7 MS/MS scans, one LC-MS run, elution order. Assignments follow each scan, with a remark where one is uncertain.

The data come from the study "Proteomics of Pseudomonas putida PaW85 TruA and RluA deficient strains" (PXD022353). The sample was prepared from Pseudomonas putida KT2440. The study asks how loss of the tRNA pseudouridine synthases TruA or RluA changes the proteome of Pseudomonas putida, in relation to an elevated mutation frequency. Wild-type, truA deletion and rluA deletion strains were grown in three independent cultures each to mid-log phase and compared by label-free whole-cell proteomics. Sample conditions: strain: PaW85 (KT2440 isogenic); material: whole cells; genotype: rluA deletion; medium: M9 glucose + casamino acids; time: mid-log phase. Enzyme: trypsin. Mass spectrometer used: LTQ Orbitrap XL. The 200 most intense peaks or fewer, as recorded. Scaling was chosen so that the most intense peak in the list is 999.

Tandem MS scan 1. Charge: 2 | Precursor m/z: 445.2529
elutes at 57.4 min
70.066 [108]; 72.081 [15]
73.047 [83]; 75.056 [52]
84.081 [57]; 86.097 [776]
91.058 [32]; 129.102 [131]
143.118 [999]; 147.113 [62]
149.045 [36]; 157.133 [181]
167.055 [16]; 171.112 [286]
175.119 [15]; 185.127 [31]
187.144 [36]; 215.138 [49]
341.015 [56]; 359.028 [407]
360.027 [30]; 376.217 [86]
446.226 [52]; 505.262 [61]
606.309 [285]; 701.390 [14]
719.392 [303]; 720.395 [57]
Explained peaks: y(1) (147.113) | y(3) (376.217) | y(4) (505.262) | y(5) (606.309) | y(6) (719.392) | b(2) (171.112) | y(1)-H2O (129.102) | a(2) (143.118) | internal-LT-CO (187.144) | internal-LT (215.138) | immonium K-NH3 (84.081) | immonium L/I (86.097) | y(6) 13C (720.395)
ID: GILTETQK [probable, 95%]

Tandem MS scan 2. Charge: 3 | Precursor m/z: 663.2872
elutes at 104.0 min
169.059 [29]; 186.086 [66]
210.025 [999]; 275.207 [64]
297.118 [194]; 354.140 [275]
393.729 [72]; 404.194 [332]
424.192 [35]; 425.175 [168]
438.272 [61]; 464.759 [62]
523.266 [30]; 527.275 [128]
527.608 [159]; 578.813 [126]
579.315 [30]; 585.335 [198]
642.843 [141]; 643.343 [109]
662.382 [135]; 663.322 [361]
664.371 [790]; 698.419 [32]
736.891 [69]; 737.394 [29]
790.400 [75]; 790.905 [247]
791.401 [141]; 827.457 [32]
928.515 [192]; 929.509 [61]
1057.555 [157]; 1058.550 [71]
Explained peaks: none
ID: no confident match

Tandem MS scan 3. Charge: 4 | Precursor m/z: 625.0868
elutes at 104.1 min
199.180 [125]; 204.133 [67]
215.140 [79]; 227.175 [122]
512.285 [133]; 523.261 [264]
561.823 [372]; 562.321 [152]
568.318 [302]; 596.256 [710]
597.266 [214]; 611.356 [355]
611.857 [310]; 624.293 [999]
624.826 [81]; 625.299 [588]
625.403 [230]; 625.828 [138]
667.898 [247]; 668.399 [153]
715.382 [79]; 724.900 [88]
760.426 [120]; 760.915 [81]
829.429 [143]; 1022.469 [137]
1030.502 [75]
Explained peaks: none
ID: unassigned

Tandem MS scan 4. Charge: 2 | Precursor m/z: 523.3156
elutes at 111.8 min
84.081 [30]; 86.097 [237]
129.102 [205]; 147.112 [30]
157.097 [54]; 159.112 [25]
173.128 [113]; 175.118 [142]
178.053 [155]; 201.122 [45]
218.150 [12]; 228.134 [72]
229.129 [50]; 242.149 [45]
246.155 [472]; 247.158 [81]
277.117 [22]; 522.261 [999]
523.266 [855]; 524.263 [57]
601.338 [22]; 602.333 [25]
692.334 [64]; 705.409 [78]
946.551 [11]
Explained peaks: y(1) (147.112) | y(2) (218.150) | y(7) (705.409) | y(10) (946.551) | b(2) (157.097) | b(3) (228.134) | y(2)-NH3 (201.122) | a(2) (129.102) | internal-GAL (242.149) | immonium K-NH3 (84.081) | immonium L/I (86.097)
ID: VGALSIVTSAK [favoured, 75%]; VGALSIVTASK [outside chance, 20%]

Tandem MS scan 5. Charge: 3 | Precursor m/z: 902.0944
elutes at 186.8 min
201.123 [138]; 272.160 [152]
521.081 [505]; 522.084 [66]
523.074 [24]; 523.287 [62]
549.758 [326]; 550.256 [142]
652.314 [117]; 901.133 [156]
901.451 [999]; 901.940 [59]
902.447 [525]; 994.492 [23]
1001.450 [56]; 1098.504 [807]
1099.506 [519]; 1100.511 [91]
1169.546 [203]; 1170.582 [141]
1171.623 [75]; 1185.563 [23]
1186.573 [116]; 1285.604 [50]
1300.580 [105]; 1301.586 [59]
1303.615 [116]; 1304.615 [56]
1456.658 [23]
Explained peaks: y(5) (523.287) | y(9) (1001.450) | y(10) (1098.504) | y(10)++ (549.758) | y(11) (1169.546) | b(2) (201.123) | b(3) (272.160) | y(10)++ 13C (550.256) | y(10) 13C (1099.506) | y(10) 13C2 (1100.511)
ID: SIAFTSAEGPATVGVM(ox)APGEYEFGTAK [uncertain, 60%]

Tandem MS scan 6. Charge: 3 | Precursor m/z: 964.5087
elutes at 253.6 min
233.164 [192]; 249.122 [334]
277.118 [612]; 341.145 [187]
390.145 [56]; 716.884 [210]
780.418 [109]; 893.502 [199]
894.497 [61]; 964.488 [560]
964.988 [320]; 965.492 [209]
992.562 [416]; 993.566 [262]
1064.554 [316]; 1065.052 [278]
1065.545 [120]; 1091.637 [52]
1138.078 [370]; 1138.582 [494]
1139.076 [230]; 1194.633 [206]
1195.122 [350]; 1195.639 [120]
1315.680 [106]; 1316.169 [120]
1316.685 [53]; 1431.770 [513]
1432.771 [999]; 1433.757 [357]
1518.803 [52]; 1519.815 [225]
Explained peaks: none
ID: unknown

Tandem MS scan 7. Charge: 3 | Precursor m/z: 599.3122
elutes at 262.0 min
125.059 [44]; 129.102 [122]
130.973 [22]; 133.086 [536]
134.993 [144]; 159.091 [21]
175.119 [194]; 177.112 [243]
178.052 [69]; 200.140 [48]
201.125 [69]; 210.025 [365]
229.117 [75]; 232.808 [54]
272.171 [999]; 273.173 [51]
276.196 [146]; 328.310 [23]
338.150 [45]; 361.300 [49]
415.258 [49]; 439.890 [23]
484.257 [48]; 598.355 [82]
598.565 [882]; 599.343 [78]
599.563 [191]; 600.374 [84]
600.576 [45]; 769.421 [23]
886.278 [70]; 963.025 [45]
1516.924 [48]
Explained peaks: none
ID: no confident match